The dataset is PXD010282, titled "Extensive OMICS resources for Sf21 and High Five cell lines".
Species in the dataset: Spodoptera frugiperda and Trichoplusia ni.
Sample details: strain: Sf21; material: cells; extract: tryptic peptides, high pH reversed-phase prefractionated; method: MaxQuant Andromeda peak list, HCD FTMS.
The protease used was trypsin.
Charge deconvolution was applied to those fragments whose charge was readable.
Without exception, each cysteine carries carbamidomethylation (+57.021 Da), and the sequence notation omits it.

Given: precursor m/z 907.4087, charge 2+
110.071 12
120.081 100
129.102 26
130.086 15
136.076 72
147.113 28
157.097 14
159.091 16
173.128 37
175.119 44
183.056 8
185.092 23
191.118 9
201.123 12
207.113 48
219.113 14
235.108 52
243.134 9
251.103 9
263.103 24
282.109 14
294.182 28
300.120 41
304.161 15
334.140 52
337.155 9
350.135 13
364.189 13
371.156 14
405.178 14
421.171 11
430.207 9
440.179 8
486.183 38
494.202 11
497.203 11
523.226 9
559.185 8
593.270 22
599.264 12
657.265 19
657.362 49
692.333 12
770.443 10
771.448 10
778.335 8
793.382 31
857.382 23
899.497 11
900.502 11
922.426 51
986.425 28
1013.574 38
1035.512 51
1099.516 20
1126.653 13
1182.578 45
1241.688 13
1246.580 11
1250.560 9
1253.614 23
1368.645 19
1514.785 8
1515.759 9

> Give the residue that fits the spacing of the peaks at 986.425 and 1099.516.
The residue matching the gap of 113.091 is leucine or isoleucine (L/I), residue mass 113.084.

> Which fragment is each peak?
{"y1": 175.119, "y4": 494.202, "y5": 657.265, "y7": 857.382, "y8": 986.425, "y9": 1099.516, "y10": 1246.580, "b2": 235.108, "b4": 497.203, "y4-CH4SO": 430.207, "y5-CH4SO": 593.270, "y6-CH4SO": 692.333, "y7-CH4SO": 793.382, "y8-CH4SO": 922.426, "y9-CH4SO": 1035.512, "y10-CH4SO": 1182.578, "y11-CH4SO": 1253.614, "y12-CH4SO": 1368.645, "a2": 207.113, "int AFD": 334.140, "int TVY": 364.189, "int AFDA": 405.178, "imm. F": 120.081, "imm. Y": 136.076}

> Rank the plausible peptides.
YAFDAFLETVYGM[Oxidation]DR (secure)

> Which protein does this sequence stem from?
SFRICE_004801 (SFRICE_004801, A0A2H1V3X0, Spodoptera frugiperda), residues 971 to 985 (other genes whose proteins hold it: 1).

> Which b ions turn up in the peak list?
b2 and b4.

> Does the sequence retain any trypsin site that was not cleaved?
It has none.

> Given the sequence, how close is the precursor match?
The m/z should be 907.4087 in theory, so the error is 0.0 ppm.